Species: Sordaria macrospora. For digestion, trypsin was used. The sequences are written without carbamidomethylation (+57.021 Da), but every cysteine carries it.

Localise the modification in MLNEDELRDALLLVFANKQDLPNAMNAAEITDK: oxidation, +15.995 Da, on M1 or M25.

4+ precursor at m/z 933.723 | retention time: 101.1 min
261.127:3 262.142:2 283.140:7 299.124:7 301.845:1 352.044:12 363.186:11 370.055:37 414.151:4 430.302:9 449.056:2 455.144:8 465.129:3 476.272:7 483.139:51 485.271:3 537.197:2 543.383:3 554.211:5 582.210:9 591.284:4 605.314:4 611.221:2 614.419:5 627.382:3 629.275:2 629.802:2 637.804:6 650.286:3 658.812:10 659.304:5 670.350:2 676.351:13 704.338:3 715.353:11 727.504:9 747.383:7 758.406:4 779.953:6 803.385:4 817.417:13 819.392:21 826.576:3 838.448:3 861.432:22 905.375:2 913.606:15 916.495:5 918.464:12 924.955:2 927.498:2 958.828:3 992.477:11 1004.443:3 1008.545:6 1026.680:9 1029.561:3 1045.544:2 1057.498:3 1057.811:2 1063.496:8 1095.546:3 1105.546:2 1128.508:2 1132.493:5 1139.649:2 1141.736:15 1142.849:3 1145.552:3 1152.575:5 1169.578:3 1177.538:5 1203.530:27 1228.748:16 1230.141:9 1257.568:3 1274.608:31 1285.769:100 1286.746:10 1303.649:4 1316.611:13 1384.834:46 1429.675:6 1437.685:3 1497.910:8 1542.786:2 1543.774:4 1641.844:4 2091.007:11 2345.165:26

Ion evidence (b10 at 1203.530, y12 at 1274.608 and b20 at 2345.165) fits M1, not M25. The modification is on M1: M[Oxidation]LNEDELRDALLLVFANKQDLPNAMNAAEITDK.

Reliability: 99%
Peaks accounted for: y2 (262.142) | y3 (363.186) | y4 (476.272) | y5 (605.314) | y6 (676.351) | y7 (747.383) | y8 (861.432) | y9 (992.477) | y10 (1063.496) | y11 (1177.538) | y12 (1274.608) | y12++ (637.804) | y19 (2091.007) | y20++ (1095.546) | b2 (261.127) | b9 (1132.493) | b10 (1203.530) | b11 (1316.611) | b11++ (658.812) | b12 (1429.675) | b12++ (715.353) | b13 (1542.786) | b14 (1641.844) | b20 (2345.165) | y12-NH3 (1257.568) | b11-NH3++ (650.286) | internal PNA (283.140) | internal KQDL (485.271)